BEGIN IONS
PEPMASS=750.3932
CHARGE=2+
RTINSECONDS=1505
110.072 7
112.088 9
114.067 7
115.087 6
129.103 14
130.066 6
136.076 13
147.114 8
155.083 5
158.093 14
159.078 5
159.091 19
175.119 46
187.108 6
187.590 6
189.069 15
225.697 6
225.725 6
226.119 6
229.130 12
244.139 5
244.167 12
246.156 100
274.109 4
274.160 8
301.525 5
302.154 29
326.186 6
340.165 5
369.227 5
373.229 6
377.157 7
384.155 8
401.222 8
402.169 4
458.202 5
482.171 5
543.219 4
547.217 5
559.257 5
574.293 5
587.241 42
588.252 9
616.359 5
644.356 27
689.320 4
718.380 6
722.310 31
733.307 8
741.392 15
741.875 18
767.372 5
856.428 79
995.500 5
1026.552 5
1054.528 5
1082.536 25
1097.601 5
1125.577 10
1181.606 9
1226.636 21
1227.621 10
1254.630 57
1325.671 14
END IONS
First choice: MGIVSRPAGGGAAEAR
P(correct): 99%
PTMs: none | Theoretical neutral mass: 1498.7674 Da | Share of listed intensity explained: 64% | Cleavages seen: 8 of 15
Marked peaks: {"y1": 175.119, "y2": 246.156, "y6": 574.293, "y10": 856.428, "b2": 189.069, "b3": 302.154, "b4": 401.222, "b6": 644.356, "b13": 1125.577, "b14": 1254.630, "b15": 1325.671, "y1-NH3": 158.093, "y2-NH3": 229.130, "y11-NH3": 995.500, "y12-NH3": 1082.536, "y13-NH3": 1181.606, "a3": 274.160, "a4": 373.229, "a6": 616.359, "a14": 1226.636, "prec-H2O(2+)": 741.392, "prec-NH3(2+)": 741.875, "int. VS": 187.108, "int. PAG": 226.119, "int. SR": 244.139, "int. PAGGG": 340.165, "immonium R-NH3": 112.088}

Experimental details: In terms of species, the sample is from Streptomyces peucetius subsp. caesius. Proteolysis was carried out with trypsin. Instrument = Q Exactive HF; fragmentation = HCD.